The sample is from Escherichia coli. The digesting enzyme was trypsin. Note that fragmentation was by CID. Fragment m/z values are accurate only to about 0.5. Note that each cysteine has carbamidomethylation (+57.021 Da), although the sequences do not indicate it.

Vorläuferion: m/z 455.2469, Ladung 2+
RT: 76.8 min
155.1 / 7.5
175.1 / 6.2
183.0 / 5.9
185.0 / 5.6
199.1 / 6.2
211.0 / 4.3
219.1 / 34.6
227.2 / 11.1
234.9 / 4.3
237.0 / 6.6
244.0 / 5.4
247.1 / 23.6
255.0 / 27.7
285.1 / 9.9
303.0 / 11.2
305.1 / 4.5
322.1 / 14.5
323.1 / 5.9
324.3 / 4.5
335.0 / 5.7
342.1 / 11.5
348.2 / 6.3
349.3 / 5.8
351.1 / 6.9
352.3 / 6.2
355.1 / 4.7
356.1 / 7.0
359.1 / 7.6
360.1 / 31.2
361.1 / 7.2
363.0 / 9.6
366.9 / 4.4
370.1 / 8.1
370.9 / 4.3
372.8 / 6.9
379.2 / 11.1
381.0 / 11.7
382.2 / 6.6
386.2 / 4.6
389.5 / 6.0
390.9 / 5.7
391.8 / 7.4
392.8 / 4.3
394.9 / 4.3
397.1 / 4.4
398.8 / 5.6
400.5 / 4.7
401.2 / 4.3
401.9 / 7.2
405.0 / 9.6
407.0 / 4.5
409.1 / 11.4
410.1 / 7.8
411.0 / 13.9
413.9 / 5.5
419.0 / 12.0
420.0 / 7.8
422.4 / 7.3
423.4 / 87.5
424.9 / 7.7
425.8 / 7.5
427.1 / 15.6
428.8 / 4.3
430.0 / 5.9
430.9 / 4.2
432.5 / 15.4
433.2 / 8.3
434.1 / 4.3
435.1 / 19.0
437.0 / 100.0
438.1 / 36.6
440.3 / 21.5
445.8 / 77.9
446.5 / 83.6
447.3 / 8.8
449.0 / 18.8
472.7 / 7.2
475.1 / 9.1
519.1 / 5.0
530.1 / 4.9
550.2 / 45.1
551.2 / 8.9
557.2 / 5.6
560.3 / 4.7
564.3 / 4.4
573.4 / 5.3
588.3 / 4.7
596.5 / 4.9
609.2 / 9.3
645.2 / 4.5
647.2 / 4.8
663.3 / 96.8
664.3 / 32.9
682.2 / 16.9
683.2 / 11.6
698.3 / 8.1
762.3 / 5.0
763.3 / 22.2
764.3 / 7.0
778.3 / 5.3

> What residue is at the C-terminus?
R, arginine.

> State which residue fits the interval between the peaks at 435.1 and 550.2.
The gap is 115.1, which matches aspartate (D), residue mass 115.0.

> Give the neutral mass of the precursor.
The m/z less the proton mass (1.00728), all multiplied by 2, is 908.479 Da.

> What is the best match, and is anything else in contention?
M[+15.9949]VLDIFR
Match confidence: almost certain
Alternatives: -

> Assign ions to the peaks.
219.1 is a(2)+ | 247.1 is b(2)+ | 322.1 is y(2)+ | 342.1 is b(3)-H2O+ | 360.1 is b(3)+ | 361.1 is b(3)+ 13C | 435.1 is y(3)+ | 446.5 is precursor-H2O++ | 475.1 is b(4)+ | 550.2 is y(4)+ | 551.2 is y(4)+ 13C | 588.3 is b(5)+ | 663.3 is y(5)+ | 664.3 is y(5)+ 13C